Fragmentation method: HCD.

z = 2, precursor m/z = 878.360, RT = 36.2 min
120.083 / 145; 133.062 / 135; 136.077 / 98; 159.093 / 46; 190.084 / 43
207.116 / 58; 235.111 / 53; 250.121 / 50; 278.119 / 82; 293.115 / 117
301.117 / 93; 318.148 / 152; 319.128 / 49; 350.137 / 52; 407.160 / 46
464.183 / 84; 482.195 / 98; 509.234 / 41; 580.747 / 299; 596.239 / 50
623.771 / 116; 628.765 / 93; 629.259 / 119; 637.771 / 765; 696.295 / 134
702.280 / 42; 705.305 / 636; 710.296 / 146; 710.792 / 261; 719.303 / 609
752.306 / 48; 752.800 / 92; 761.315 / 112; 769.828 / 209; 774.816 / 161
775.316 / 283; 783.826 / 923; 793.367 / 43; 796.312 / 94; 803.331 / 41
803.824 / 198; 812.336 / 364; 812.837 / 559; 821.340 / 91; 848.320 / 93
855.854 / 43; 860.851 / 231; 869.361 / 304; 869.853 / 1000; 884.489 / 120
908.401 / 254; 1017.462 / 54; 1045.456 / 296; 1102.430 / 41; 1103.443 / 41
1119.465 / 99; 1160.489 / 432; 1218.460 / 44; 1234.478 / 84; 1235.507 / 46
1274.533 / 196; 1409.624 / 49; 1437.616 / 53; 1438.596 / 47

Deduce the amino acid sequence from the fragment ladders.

The precursor m/z of 878.360 at charge 2+ translates to a neutral mass of 1754.705 Da.

The y ladder begins at 19.018 (water plus a proton) and is read from the C-terminus:
y1 133.062: +114.044 = N
y2 190.084: +57.022 = G
y3 319.128: +129.044 = E
y4 482.195: +163.067 = Y
y5 596.239: +114.044 = N
y7 848.320: +252.081 = a gap, perhaps D + H
y9 1119.465: +271.145 = a gap, perhaps D + R
y10 1234.478: +115.013 = D
Last y ion to MH+: 521.23 = an unassigned stretch

b ladder, read from the N-terminal end, beginning with a proton (1.007):
b2 235.111: +234.104 = a gap, perhaps A + Y, or F + S, or H + P
b(n) 793.367: +558.256 = an unassigned stretch
b(n) 908.401: +115.034 = D
b(n) 1045.456: +137.055 = H
b(n) 1160.489: +115.033 = D
b(n) 1274.533: +114.044 = N

Across the two ladders, b 235.111 to the complement of y 1234.478: 287.13 = a gap, perhaps M + R, or T + W
Across the two ladders, b 793.367 to the complement of y 1119.465: 156.11 = R

That gives [gap 234.104][gap 287.13]DRDHDNYEGN; these steps do not settle the rest.

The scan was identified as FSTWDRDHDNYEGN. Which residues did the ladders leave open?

- FS: calculated 234.100, observed 234.104
- TW: calculated 287.127, observed 287.13
The peptide's calculated mass is 1754.692 Da.

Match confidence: 0.99
Annotated peaks: [(869.853, "parent-NH3²⁺"), (783.826, "b12²⁺"), (637.771, "b10²⁺"), (719.303, "b11²⁺"), (812.837, "b13²⁺ iso1"), (1160.489, "b9"), (812.336, "b13²⁺"), (869.361, "parent-H2O²⁺"), (580.747, "b9²⁺"), (1045.456, "b8"), (775.316, "b12-NH3²⁺"), (710.792, "y11²⁺"), (908.401, "b7"), (803.824, "b13-NH3²⁺"), (1274.533, "b10"), (774.816, "b12-H2O²⁺"), (318.148, "b3-H2O"), (710.296, "b11-H2O²⁺"), (120.083, "imm F"), (133.062, "y1"), (629.259, "b10-NH3²⁺"), (293.115, "int YE"), (761.315, "y12²⁺"), (1119.465, "y9"), (136.077, "imm Y"), (482.195, "y4"), (796.312, "y13-NH3²⁺"), (301.117, "y3-H2O"), (628.765, "b10-H2O²⁺"), (848.320, "y7"), (752.800, "y12-NH3²⁺"), (464.183, "y4-H2O"), (1234.478, "y10"), (278.119, "int NY"), (207.116, "a2"), (1017.462, "a8"), (235.111, "b2"), (350.137, "int YEG"), (596.239, "y5"), (250.121, "int NY-CO"), (319.128, "y3"), (752.306, "y12-H2O²⁺"), (407.160, "int NYE"), (159.093, "imm W"), (793.367, "b6"), (190.084, "y2"), (702.280, "y11-NH3²⁺"), (803.331, "b13-H2O²⁺"), (1103.443, "y9-NH3 iso1"), (1102.430, "y9-NH3")]